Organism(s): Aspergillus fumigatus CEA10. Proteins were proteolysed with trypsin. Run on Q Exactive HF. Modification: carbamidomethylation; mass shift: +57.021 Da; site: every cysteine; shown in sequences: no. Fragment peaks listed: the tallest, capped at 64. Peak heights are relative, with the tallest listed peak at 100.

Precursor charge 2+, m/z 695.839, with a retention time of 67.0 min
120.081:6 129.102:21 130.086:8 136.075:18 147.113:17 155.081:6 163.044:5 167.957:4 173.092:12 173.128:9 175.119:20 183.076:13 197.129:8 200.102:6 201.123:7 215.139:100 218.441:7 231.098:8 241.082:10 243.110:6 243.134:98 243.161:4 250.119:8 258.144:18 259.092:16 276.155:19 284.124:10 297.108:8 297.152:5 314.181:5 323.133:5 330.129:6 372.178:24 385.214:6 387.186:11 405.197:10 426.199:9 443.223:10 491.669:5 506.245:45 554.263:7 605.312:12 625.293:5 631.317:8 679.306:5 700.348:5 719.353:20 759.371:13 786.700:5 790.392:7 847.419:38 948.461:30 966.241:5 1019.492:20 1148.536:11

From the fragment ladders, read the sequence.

Precursor record: m/z 695.839 | charge 2+ | neutral mass 1389.663 Da.

y ladder (C-terminus first), start = water + proton (19.018):
y1 147.113: +128.095 = K
y2 276.155: +129.042 = E
y3 405.197: +129.042 = E
y4 506.245: +101.048 = T
y5 605.312: +99.067 = V
y6 719.353: +114.041 = N
y7 790.392: +71.039 = A
y8 847.419: +57.027 = G
y9 948.461: +101.042 = T
y10 1019.492: +71.031 = A
y11 1148.536: +129.044 = E
Spacing between the final y ion and MH+: 242.13 = a gap that could be E + L/I, or K + N

b fragments, read from the N-terminus, starting with one proton (1.007):
b2 243.134: +242.127 = a gap that could be E + L/I, or K + N
b3 372.178: +129.044 = E

Result: [242.127 Da]EATGANVTEEK, incomplete where a mass is shown.

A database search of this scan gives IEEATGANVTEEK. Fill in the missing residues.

- IE: calculated 242.127, observed 242.127
Whole peptide: calculated 1389.662 Da, measured 1389.663.

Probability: 99%
Ion assignments: 129.102 is y1-H2O; 130.086 is y1-NH3; 147.113 is y1; 155.081 is internal AT-H2O; 173.092 is internal AT; 173.128 is internal VT-CO; 201.123 is internal VT; 215.139 is a2; 231.098 is internal TE; 241.082 is internal EE-H2O; 243.110 is internal GAN; 243.134 is b2; 258.144 is y2-H2O; 259.092 is internal EE; 276.155 is y2; 330.129 is internal EEA; 372.178 is b3; 387.186 is y3-H2O; 405.197 is y3; 506.245 is y4; 605.312 is y5; 719.353 is y6; 790.392 is y7; 847.419 is y8; 948.461 is y9; 1019.492 is y10; 1148.536 is y11